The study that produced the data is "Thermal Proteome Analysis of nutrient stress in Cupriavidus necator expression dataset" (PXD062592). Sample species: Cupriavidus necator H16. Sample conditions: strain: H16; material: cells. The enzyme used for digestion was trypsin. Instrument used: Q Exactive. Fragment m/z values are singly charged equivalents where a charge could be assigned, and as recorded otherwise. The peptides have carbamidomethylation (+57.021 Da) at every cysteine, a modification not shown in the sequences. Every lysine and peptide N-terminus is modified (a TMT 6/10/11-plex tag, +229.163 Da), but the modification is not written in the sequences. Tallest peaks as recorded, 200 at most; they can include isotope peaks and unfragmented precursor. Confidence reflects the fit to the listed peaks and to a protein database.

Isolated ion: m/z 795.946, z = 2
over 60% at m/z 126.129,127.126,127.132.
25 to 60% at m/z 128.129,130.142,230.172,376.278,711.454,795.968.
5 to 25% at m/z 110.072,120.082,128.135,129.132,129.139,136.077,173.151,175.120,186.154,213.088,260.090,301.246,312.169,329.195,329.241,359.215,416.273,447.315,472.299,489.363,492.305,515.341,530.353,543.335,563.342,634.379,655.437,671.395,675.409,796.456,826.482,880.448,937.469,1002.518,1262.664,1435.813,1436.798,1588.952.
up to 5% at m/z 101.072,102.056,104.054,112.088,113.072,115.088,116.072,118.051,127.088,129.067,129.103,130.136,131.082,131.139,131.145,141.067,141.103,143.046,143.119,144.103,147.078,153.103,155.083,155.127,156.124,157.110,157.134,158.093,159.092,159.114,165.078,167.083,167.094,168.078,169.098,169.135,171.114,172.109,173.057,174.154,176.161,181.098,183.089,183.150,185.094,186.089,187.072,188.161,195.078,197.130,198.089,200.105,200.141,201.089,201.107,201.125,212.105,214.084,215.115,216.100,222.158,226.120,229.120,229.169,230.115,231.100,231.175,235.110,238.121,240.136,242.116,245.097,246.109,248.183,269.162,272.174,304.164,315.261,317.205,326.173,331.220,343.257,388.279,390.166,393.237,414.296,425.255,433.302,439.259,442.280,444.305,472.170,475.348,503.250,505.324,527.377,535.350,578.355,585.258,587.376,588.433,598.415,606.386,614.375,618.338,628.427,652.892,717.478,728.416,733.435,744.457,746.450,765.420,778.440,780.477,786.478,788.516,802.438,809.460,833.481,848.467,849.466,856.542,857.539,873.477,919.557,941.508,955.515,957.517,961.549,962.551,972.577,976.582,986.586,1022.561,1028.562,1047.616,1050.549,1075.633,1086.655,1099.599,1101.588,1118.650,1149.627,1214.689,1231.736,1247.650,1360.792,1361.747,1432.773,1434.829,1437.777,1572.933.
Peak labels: immonium M at 104.054; immonium R-17 at 112.088; reporter ion at 126.129; reporter ion at 127.126; reporter ion at 127.132; reporter ion at 128.129; reporter ion at 128.135; reporter ion at 129.132; reporter ion at 129.139; reporter ion at 130.136; reporter ion at 130.142; reporter ion at 131.139; reporter ion at 131.145; immonium Y at 136.077; y1-18 at 157.110; y1-17 at 158.093; y1 at 175.120; y2-17 at 215.115; cleaved tag at 230.172; cleaved tag M+1 at 231.175; a1 at 301.246; y3-17 at 312.169; y3 at 329.195; b1 at 329.241; y4-17 at 425.255; y4 at 442.280; b2 at 492.305; a3 at 535.350; b3 at 563.342; a4 at 606.386; b4 at 634.379; y7 at 711.454; b5 at 765.420; y8-17 at 809.460; y8 at 826.482; b6 at 880.448; b7 at 937.469; y9 at 957.517; a8 at 1022.561; y10 at 1028.562; b8 at 1050.549; y11 at 1099.599; b9 at 1149.627; y12 at 1262.664
Best match: VYAAMN[+0.9840]GLVLPGR, probability 0.99
Formula: C69[13C]4H120N17[15N]O19S
Calculated mass: 1589.8802 Da
Intensity explained: 55%
From protein: Malic enzyme (NAD-binding) (maeA, Q0K6Z3)
Residues: 595-607
Organism: Cupriavidus necator
Neutral mass: 1589.877 Da
Order not shown by the fragments: P11-G12